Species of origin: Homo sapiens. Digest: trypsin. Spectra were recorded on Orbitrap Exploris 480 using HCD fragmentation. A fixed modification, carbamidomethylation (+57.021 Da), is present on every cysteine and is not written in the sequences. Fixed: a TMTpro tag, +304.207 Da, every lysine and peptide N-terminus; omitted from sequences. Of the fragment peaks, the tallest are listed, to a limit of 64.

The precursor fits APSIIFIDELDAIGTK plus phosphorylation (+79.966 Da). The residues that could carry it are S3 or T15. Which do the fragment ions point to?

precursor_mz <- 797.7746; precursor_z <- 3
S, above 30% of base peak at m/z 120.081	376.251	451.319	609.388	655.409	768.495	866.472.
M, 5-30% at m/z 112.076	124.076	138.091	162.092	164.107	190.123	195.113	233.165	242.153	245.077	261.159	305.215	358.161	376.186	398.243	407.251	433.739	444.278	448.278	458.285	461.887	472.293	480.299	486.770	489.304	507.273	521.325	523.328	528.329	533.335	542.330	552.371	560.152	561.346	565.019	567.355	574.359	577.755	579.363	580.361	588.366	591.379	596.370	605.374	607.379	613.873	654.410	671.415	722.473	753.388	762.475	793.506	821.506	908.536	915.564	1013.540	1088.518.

S3 is the modified position, so the peptide reads APS[+79.9663]IIFIDELDAIGTK. The ions y2 at 552.371, y3 at 609.388 and b5 at 866.472 fit S3 and not T15.

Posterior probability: 99%
Fragment ions: 609.388 (y3), 376.251 (b1), 768.495 (b5-H3PO4), 451.319 (y1), 655.409 (b4-H3PO4), 120.081 (imm F), 866.472 (b5), 915.564 (b6-H3PO4), 552.371 (y2), 1013.540 (b6), 376.186 (int(FID)), 591.379 (y3-H2O), 245.077 (int(DE)), 722.473 (y4), 542.330 (b3-H3PO4), 753.388 (b4), 233.165 (int(IF-CO)), 358.161 (int(IDE)), 305.215 (intact tag), 908.536 (y6), 261.159 (int(IF)), 793.506 (y5)